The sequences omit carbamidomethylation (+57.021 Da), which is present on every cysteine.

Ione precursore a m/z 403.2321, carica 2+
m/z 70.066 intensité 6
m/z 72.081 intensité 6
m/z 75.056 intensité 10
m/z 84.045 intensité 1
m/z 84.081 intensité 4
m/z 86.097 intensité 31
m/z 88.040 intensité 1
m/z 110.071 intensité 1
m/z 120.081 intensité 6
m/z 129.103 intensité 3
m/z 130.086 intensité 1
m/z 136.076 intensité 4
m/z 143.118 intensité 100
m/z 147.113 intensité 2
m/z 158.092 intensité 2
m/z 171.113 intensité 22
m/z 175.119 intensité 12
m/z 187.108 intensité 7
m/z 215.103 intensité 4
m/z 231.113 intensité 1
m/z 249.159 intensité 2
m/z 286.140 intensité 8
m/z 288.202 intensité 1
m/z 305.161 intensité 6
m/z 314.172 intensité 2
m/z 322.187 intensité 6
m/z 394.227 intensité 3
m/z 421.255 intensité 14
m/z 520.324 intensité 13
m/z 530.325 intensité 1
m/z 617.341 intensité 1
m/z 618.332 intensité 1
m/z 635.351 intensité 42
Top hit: GIDVVFR
Assignment confidence: 0.99
Modified residues: none; Molecular formula: C37H60N10O10; Theoretical neutral mass: 804.4494 Da; Precursor error: +0.3 ppm; Share of listed intensity explained: 88%; From protein: Nitroreductase Fd-NR2 (GL50803_0022677, A8BCL1); Protein positions: 159-165; Measured neutral mass: 804.450 Da; Stretches of unproven order: G1-I2
What each peak is: 143.118 is a2, 635.351 is y5, 86.097 is Imm-L/I, 171.113 is b2, 421.255 is y3, 520.324 is y4, 175.119 is y1, 286.140 is b3, 187.108 is DV-CO internal, 72.081 is Imm-V, 120.081 is Imm-F, 322.187 is y2, 305.161 is y2-NH3, 215.103 is DV internal, 394.227 is parent-H2O^2+, 314.172 is DVV internal, 158.092 is y1-NH3, 88.040 is Imm-D, 617.341 is y5-H2O

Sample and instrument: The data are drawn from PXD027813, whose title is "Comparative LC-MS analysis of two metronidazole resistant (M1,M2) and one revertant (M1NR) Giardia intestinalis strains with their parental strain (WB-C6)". The material is from Giardia lamblia ATCC 50803. Proteomic comparison of two UV-mutagenesis-derived, in vitro selected metronidazole-resistant Giardia intestinalis lines (M1, M2) and a spontaneous sensitive revertant (M1NR) with their parental line WB-C6, to find changes underlying metronidazole resistance. Four replicates per line were grown without metronidazole; M1 was also grown with 20 µM metronidazole. Experimental condition: material: trophozoite cells; medium: TYI-S-33; strain: WB-C6; genotype: parental, metronidazole sensitive. Cleavage enzyme: trypsin. MS/MS on Q Exactive Plus, fragmentation by HCD.